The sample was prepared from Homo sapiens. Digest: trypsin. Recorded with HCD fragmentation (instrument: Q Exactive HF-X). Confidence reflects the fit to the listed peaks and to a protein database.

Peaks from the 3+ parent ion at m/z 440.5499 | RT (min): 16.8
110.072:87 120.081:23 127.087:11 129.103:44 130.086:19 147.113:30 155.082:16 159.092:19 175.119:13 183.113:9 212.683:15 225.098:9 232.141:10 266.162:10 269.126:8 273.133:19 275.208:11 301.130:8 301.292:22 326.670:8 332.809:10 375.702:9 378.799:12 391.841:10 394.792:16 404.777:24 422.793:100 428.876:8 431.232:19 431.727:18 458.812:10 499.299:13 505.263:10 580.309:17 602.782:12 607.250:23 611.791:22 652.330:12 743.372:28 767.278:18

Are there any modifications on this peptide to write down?
None.

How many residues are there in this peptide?
It contains 11 residues.

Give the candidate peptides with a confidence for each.
PGNWDNHSHKK, probability 99%

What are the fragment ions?
110.072: Imm-H, 127.087: a2, 129.103: y1-H2O, 130.086: y1-NH3, 147.113: y1, 155.082: b2, 159.092: Imm-W, 269.126: b3, 275.208: y2, 375.702: y6++, 499.299: y4, 602.782: y10-H2O++, 611.791: y10++

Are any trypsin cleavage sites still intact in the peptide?
missed=1; after K10.

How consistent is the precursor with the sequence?
Since the calculated m/z is 440.5462, the error works out to +8.5 ppm.